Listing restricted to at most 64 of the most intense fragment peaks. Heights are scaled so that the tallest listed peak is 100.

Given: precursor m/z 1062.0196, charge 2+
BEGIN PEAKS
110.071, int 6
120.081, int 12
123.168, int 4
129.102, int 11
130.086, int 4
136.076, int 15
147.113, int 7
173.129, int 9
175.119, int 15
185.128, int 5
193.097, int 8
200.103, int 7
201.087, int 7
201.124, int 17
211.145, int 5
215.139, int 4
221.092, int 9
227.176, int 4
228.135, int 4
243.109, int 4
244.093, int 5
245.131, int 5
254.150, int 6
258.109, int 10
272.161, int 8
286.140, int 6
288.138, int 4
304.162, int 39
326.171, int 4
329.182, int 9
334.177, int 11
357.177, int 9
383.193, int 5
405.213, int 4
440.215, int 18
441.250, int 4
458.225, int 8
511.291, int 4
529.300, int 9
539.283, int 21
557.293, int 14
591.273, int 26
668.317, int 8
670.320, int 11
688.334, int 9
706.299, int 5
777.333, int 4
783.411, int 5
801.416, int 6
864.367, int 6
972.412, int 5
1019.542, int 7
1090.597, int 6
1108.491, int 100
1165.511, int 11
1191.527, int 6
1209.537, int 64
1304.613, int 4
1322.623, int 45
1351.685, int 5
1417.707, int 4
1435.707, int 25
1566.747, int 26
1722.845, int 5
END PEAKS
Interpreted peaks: [(175.119, "y1"), (304.162, "y2"), (591.273, "y5"), (706.299, "y6"), (777.333, "y7"), (864.367, "y8"), (1108.491, "y10"), (1209.537, "y11"), (1322.623, "y12"), (1435.707, "y13"), (1566.747, "y14"), (1722.845, "y16"), (201.124, "b2"), (272.161, "b3"), (458.225, "b5"), (557.293, "b6"), (688.334, "b7"), (801.416, "b8"), (1191.527, "y11-H2O"), (1304.613, "y12-H2O"), (1417.707, "y13-H2O"), (254.150, "b3-H2O"), (383.193, "b4-H2O"), (440.215, "b5-H2O"), (539.283, "b6-H2O"), (670.320, "b7-H2O"), (783.411, "b8-H2O"), (173.129, "a2"), (529.300, "a6"), (185.128, "internal LA"), (201.087, "internal AE"), (215.139, "internal LT"), (227.176, "internal LL"), (245.131, "internal ML"), (258.109, "internal AEG"), (286.140, "internal EGV"), (288.138, "internal GVM"), (357.177, "internal AEGV"), (120.081, "immonium F")]
Sequences that fit: {"SLAEGVMLLTPFSADATDER": "99%"}
Modified residues: none | Calculated monoisotopic mass: 2122.0252 Da | Precursor mass error: -0.3 ppm | Bonds covered: 15 of 19 | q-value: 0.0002 | Neutral mass: 2122.025 Da | Order not fixed by the main ion series: S1-L2, P11-F12, A16-D18

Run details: The digest was prepared with trypsin. The measurements used Orbitrap Exploris 480 as the mass spectrometer and HCD for fragmentation.